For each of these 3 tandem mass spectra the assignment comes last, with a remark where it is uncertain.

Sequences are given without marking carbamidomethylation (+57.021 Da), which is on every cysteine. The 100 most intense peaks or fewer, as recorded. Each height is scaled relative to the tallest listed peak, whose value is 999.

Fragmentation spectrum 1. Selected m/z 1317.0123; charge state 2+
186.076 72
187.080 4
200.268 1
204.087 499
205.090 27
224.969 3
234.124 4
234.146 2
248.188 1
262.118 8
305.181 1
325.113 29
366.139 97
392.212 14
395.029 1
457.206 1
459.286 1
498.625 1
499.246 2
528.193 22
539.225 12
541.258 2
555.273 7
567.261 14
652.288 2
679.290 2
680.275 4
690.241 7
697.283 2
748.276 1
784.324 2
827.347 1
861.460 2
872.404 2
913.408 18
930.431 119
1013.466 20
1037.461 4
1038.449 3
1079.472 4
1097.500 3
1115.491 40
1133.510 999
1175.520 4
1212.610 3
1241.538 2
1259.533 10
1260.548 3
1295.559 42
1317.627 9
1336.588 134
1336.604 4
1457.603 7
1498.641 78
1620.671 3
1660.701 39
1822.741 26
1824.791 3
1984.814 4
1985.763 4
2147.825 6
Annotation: no ion series assigned
Likeliest peptide: not identified

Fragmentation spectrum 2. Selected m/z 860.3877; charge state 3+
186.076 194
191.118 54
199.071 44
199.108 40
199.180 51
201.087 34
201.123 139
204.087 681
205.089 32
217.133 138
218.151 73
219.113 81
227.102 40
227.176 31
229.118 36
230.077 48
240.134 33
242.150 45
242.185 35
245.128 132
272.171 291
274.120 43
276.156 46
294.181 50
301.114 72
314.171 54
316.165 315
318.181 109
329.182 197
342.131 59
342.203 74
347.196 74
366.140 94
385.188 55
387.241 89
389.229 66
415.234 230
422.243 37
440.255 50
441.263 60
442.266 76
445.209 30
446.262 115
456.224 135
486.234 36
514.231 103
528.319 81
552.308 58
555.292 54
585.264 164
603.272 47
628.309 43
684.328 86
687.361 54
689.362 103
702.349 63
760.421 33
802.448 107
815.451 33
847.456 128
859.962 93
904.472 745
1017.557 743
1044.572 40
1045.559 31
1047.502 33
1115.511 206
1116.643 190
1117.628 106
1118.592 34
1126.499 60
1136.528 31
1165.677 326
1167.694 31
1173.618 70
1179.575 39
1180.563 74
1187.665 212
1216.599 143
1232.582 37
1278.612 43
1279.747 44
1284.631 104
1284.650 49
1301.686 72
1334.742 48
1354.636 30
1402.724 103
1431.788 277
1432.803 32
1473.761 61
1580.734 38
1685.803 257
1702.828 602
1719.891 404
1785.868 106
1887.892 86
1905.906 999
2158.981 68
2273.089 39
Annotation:
- oxonium HexNAc-H2O, 186.076
- oxonium HexNAc, 204.087
- oxonium HexNAc iso1, 205.089
- b2, 230.077
- y2, 276.156
- b3, 301.114
- oxonium HexHexNAc, 366.140
- y4, 552.308
- y5, 689.362
- y6, 802.448
- y8, 1044.572
- y9, 1173.618
- y10-NH3, 1284.650
- y10, 1301.686
- y11, 1402.724
- y12, 1473.761
- Y0, 1702.828
- Y1, 1905.906
Likeliest peptide: DNATQEEILHYLEK plus an N-glycan near 876 Da; its composition is open (prob. 0.90)

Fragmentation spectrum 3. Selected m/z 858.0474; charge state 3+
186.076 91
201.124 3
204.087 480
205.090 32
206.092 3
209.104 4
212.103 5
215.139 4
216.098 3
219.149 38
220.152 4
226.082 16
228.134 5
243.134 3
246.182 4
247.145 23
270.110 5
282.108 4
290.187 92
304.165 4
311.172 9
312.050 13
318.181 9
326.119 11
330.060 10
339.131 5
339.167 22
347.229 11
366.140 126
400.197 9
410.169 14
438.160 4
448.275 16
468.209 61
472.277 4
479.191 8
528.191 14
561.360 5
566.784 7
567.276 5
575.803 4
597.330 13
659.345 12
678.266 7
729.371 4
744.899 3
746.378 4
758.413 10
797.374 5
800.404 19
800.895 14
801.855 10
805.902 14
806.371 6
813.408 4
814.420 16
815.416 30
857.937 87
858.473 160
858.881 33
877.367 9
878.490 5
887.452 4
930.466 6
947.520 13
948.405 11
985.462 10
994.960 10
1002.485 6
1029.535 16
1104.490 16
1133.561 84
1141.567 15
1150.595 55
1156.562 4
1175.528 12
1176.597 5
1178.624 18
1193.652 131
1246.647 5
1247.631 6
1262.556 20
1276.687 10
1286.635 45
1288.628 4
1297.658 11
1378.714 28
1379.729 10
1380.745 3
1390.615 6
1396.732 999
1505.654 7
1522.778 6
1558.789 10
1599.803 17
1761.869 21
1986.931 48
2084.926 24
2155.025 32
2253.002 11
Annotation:
- oxonium HexNAc-H2O, 186.076
- int(TV), 201.124
- oxonium HexNAc, 204.087
- oxonium HexNAc iso1, 205.090
- oxonium HexNAc iso2, 206.092
- int(LT), 215.139
- int(SQ), 216.098
- a2, 219.149
- a2 iso1, 220.152
- int(NL), 228.134
- b2, 247.145
- y3, 347.229
- oxonium HexHexNAc, 366.140
- y4, 448.275
- oxonium Hex2HexNAc, 528.191
- Y0 2+, 597.330
- Y2 2+, 800.404
- y9, 947.520
- b10-H2O, 1029.535
- Y0, 1193.652
- Y1, 1396.732
- Y2, 1599.803
- Y3, 1761.869
Likeliest peptide: VFGSQN(HexNAc2Hex6)LTTVK (prob. 0.90)
From protein: Hypoxia up-regulated protein 1 (Hyou1, Q9JKR6)

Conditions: Biological source: Mus musculus. The study asks how deficiency of insulin-degrading enzyme (IDE) affects protein homeostasis and the unfolded protein response in pancreatic beta cells. Islets from three IDE knockout and three wild-type non-obese diabetic (NOD) mice were compared by label-free proteomics, each sample injected three times. Proteins were cut into peptides with trypsin. For these measurements the instrument was timsTOF. These are deconvoluted peaks, so an ion of higher charge, the precursor included, can appear at its 1+ m/z.